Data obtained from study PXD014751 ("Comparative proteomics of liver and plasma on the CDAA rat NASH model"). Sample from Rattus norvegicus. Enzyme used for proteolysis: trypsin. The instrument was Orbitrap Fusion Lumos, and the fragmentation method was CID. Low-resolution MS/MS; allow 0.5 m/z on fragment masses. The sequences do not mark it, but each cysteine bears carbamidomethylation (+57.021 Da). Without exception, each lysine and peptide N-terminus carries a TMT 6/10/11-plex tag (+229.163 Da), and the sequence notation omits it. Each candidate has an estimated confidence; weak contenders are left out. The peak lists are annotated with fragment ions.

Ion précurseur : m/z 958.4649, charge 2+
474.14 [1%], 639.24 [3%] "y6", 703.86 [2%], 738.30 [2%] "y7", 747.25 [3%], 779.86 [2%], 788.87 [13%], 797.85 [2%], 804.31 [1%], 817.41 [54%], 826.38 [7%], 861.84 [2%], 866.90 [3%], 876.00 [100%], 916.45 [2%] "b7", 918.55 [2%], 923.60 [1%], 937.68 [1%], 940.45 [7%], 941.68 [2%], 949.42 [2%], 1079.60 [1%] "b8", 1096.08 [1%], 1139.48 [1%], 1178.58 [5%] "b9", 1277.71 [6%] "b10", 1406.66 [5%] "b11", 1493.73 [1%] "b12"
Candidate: WGDAGAEYVVESTGVF - 0.90
Modified residues: only the fixed ones | Theoretical neutral mass: 1914.9202 Da | Error: -2.6 ppm | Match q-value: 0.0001 | Termini: one end was not made by the enzyme